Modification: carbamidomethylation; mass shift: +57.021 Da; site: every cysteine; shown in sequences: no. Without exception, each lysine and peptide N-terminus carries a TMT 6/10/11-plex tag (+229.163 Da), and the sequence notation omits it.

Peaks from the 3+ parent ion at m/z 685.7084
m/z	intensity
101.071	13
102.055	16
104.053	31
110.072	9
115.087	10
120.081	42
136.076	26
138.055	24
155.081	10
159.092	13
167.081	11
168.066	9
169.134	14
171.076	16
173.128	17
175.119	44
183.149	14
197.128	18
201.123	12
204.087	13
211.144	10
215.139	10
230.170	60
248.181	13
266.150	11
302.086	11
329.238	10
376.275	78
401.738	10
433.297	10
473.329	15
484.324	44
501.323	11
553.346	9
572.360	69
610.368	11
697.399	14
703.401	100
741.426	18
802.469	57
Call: VTAAMVLTSLSTS(+79.97)PLVR
Certainty: good
Runners-up: VTAAMVLTSLS(+79.97)TSPLVR (speculative)
Modified residues: phosphorylation on S13 | Chemical formula: C84[13C]4H157N21[15N]O29PS | Precursor mass error: -0.8 ppm | Bond coverage: 7 of 16 | Source protein: Zinc finger protein 704 (ZNF704, Q6ZNC4) | Location: 85-101 | Organism: Homo sapiens
Labelled peaks (top candidate): immonium M at 104.05 | int(SL-CO) at 173.13 | y1+ at 175.12 | int(PL-CO) at 183.15 | int(LT-H2O) at 197.13 | int(SL) at 201.12 | int(PL) at 211.14 | int(LT) at 215.14 | cleaved tag at 230.17 | b1+ at 329.24 | a3+ at 473.33 | y4+ at 484.32 | b3+ at 501.32 | y5-H3PO4+ at 553.35 | b4+ at 572.36 | b5+ at 703.40 | y7-H3PO4+ at 741.43 | b6+ at 802.47

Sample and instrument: The biological source of the sample is Homo sapiens. Sample conditions: strain: MCF-7; material: cells; mixed conditions: estrogen; estrogen plus rapamycin. Data acquired on Q Exactive.